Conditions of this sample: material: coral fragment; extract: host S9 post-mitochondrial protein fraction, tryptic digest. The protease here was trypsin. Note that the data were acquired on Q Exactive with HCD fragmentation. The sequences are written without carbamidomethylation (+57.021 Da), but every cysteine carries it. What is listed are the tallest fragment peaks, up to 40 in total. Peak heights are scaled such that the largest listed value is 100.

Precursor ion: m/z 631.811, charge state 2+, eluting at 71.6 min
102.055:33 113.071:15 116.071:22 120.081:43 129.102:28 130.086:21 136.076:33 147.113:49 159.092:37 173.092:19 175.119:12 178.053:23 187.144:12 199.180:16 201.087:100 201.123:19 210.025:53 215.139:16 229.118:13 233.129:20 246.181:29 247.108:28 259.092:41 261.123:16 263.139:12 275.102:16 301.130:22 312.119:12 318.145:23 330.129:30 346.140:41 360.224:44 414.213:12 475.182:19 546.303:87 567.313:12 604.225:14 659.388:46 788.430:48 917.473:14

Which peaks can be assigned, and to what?
ion	m/z
y1 +K	147.113
y2 +V	246.181
y3 +N	360.224
y4 +W	546.303
y5 +I	659.388
y6 +E	788.430
y7 +E	917.473
b2 +[-17.0265]-QY	275.102
b3 +A	346.140
b4 +E	475.182
b5 +E	604.225
y1-H2O	129.102
y1-NH3	130.086
a2	247.108
a3	318.145
int(AE-CO)	173.092
int(AE)	201.087
int(EE)	259.092
int(WN)	301.130
int(AEE-H2O)	312.119
int(AEE)	330.129
int(IWN)	414.213
imm. E	102.055
imm. Y	136.076
imm. W	159.092

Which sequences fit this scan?
1. [-17.0265]-QYAEEIWNVK: good

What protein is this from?
Alpha-1,4 glucan phosphorylase (PLOB_00020549, A0ABN8NJC0), residues 833 to 842.

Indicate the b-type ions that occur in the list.
b2, b3, b4 and b5.